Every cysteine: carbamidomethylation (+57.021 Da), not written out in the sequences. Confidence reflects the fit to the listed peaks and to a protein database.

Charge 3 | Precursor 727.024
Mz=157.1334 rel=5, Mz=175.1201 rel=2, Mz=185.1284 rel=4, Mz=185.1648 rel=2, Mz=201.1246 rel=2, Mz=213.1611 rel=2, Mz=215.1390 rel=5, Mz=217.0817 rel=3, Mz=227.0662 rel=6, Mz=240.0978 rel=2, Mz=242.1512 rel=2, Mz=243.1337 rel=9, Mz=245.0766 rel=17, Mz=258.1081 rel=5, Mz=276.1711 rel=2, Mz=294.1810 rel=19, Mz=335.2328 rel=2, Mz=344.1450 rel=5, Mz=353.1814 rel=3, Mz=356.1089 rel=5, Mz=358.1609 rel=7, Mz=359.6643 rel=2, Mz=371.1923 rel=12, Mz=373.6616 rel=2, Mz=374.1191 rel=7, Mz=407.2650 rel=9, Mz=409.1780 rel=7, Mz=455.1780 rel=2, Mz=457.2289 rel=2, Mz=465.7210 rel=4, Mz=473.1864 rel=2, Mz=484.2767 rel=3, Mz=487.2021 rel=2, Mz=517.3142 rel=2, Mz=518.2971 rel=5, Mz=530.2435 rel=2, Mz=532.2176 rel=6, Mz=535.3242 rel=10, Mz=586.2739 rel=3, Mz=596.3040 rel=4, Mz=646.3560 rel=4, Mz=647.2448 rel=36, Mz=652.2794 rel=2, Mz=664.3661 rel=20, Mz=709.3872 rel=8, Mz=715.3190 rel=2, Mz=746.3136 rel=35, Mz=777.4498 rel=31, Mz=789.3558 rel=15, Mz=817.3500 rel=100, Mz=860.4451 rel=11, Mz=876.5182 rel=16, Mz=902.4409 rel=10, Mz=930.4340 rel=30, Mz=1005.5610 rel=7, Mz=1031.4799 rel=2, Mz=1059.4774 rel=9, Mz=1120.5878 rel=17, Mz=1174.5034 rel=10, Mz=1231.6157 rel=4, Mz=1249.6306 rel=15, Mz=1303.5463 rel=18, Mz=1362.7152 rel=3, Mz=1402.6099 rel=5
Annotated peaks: 294.1810 (y2 +FK) | 407.2650 (y3 +L) | 535.3242 (y4 +Q) | 664.3661 (y5 +E) | 777.4498 (y6 +L) | 876.5182 (y7 +V) | 1005.5610 (y8 +E) | 1120.5878 (y9 +D) | 1249.6306 (y10 +E) | 1362.7152 (y11 +I) | 532.2176 (b4) | 647.2448 (b5 +D) | 746.3136 (b6 +V) | 373.6616 (b6 2+) | 817.3500 (b7 +A) | 409.1780 (b7 2+) | 930.4340 (b8 +I) | 465.7210 (b8 2+) | 1059.4774 (b9 +E) | 530.2435 (b9 2+) | 1174.5034 (b10 +D) | 1303.5463 (b11 +E) | 652.2794 (b11 2+) | 1402.6099 (b12 +V) | 276.1711 (y2-H2O) | 517.3142 (y4-H2O) | 518.2971 (y4-NH3) | 646.3560 (y5-H2O) | 1231.6157 (y10-H2O) | 789.3558 (a7) | 902.4409 (a8) | 1031.4799 (a9) | 157.1334 (internal AI-CO) | 185.1284 (internal AI) | 185.1648 (internal VL-CO) | 213.1611 (internal VL) | 215.1390 (internal IE-CO) | 217.0817 (internal ED-CO) | 227.0662 (internal ED-H2O) | 240.0978 (internal EQ-H2O) | 242.1512 (internal QL) | 243.1337 (internal IE) | 245.0766 (internal ED) | 258.1081 (internal EQ) | 344.1450 (internal DEV) | 353.1814 (internal LEQ-H2O) | 356.1089 (internal EDE-H2O) | 358.1609 (internal IED) | 371.1923 (internal LEQ) | 374.1191 (internal EDE) | 457.2289 (internal DEVL) | 473.1864 (internal EDEV) | 484.2767 (internal LEQL) | 487.2021 (internal IEDE)
Putative IDs: {"REMDDVAIEDEVLEQLFK": "99%"}
Elemental formula: C94H151N23O34S
Cleavages seen: 13 of 17
Species: Homo sapiens
Order not shown by the fragments: R1-D4, F17-K18

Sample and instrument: The sample comes from Homo sapiens. Sample details: material: purified recombinant MRN complex with ATM and DNA; strain: Expi293F (expression host); treatment: BS3 crosslinking with 80 bp dsDNA, ATP and ATM; extract: in-gel trypsin digest. Proteins were subjected to digestion with trypsin. Acquisition instrument: Orbitrap Exploris 480. Where isotope peaks gave a fragment's charge, it was converted to its singly charged m/z.